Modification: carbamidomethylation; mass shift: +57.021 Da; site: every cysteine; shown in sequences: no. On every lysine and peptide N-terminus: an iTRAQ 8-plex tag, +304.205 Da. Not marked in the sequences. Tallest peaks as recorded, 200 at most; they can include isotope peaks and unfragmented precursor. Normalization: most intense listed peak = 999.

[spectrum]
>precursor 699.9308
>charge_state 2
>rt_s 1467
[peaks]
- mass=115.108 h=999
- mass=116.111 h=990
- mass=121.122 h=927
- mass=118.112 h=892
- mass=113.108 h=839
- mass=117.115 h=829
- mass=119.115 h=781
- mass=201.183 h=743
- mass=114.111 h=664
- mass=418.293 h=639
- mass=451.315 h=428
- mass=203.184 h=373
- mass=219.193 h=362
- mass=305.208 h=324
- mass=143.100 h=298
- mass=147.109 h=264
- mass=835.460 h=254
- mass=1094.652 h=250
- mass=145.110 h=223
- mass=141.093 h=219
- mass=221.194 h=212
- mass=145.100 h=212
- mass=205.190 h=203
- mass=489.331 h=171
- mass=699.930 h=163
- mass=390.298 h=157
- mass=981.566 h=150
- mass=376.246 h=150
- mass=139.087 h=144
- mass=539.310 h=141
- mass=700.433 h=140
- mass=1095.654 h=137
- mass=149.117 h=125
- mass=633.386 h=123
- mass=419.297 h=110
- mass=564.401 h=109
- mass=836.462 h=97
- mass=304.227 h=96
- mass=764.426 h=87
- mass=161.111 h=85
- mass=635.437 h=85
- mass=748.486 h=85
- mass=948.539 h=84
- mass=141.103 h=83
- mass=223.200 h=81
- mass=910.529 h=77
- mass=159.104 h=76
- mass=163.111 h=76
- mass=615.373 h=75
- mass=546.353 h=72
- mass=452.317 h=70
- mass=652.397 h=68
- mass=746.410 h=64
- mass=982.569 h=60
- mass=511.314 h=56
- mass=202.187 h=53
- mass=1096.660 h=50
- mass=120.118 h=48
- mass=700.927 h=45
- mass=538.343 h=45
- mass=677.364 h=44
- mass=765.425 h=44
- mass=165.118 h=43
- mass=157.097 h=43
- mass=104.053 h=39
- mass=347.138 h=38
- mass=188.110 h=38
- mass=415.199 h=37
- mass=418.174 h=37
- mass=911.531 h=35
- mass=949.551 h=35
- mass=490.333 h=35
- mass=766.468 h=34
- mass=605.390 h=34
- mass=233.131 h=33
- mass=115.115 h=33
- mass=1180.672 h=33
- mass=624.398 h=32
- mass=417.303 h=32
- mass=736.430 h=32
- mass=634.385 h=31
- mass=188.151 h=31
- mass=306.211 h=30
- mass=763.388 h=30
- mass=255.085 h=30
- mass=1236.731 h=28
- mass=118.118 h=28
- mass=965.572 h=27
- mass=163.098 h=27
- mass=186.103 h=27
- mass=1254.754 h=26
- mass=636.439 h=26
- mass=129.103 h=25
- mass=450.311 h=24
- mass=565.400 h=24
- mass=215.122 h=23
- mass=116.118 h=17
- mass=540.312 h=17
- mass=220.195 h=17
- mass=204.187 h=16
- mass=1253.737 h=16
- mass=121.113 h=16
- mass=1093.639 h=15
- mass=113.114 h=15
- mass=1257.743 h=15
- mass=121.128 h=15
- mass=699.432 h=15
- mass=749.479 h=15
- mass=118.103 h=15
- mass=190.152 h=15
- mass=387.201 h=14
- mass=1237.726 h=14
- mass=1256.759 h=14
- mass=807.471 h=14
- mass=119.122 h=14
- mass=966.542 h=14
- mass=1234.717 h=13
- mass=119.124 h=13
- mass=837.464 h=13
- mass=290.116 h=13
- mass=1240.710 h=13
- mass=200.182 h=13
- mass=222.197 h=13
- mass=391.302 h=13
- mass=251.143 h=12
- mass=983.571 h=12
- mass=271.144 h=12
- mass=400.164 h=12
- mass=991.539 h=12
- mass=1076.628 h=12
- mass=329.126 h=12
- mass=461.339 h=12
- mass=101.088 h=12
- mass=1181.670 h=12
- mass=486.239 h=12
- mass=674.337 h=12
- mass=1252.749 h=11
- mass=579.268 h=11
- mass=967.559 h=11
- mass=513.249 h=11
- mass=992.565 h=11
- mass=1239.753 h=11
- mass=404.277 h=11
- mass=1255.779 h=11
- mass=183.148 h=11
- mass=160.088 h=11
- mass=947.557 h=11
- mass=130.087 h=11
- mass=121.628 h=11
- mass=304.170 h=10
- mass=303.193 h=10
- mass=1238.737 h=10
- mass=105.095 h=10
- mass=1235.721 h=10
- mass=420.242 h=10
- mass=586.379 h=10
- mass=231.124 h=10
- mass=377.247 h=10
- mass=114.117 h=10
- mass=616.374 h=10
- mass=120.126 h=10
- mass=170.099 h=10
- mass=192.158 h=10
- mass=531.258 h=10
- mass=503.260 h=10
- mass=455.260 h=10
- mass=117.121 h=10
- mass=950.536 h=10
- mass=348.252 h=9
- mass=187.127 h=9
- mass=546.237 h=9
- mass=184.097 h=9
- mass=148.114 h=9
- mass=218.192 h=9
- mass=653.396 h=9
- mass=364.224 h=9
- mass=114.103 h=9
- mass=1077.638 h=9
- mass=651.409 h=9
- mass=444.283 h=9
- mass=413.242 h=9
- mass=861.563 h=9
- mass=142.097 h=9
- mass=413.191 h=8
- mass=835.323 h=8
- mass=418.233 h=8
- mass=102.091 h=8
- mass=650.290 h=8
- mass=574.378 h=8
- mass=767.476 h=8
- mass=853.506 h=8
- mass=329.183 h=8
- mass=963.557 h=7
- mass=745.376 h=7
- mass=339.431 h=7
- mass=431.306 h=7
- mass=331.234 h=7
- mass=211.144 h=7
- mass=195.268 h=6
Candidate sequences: {"IAGSMAIK": "almost certain"}
Modified residues: only the fixed ones; Chemical formula: C48[13C]14H111N15[15N]2O16S; Calculated monoisotopic mass: 1397.8526 Da; Precursor mass error: -4.0 ppm; Protein match: Elongation factor G (fus, B0JSE1); Residues: 571-578; Measured neutral mass: 1397.847 Da; Residues the ladder does not order: none
Ions assigned: 451.315 is y1 | 564.401 is y2 | 635.437 is y3 | 766.468 is y4 | 853.506 is y5 | 910.529 is y6 | 981.566 is y7 | 418.293 is b1 | 489.331 is b2 | 546.353 is b3 | 633.386 is b4 | 764.426 is b5 | 835.460 is b6 | 948.539 is b7 | 963.557 is y7-H2O | 615.373 is b4-H2O | 746.410 is b5-H2O | 390.298 is a1 | 461.339 is a2 | 605.390 is a4 | 736.430 is a5 | 807.471 is a6 | 699.930 is p++ | 290.116 is internal-SMA | 347.138 is internal-AGSM | 104.053 is immonium M | 305.208 is whole tag | 113.108 is reporter | 113.114 is reporter | 114.103 is reporter | 114.111 is reporter | 114.117 is reporter | 115.108 is reporter | 115.115 is reporter | 116.111 is reporter | 116.118 is reporter | 117.115 is reporter | 117.121 is reporter | 118.103 is reporter | 118.112 is reporter | 118.118 is reporter | 119.115 is reporter | 119.122 is reporter | 120.118 is reporter | 121.113 is reporter | 121.122 is reporter | 306.211 is whole tag isotope | 391.302 is a1 isotope | 419.297 is b1 isotope | 452.317 is y1 isotope | 490.333 is b2 isotope | 565.400 is y2 isotope | 616.374 is b4-H2O isotope | 634.385 is b4 isotope | 636.439 is y3 isotope | 700.433 is p++ isotope | 765.425 is b5 isotope | 767.476 is y4 isotope | 836.462 is b6 isotope | 837.464 is b6 2nd isotope | 911.531 is y6 isotope | 949.551 is b7 isotope | 982.569 is y7 isotope | 983.571 is y7 2nd isotope

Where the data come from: The sample was sourced from Microcystis aeruginosa. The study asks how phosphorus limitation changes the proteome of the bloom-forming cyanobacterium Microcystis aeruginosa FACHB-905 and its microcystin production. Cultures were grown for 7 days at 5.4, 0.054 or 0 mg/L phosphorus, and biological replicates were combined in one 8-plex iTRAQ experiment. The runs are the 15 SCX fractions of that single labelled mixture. Conditions of this sample: strain: FACHB-905; material: cells; medium: BG-11 with varied phosphorus; time: 7 days; mixed conditions: phosphorus 5.4 mg/L (2 replicates), 0.054 mg/L (3 replicates), 0 mg/L (3 replicates); fraction: SCX fraction 7. Enzymatic digestion was performed using trypsin. MS2 spectra: HCD, acquired on Q Exactive HF.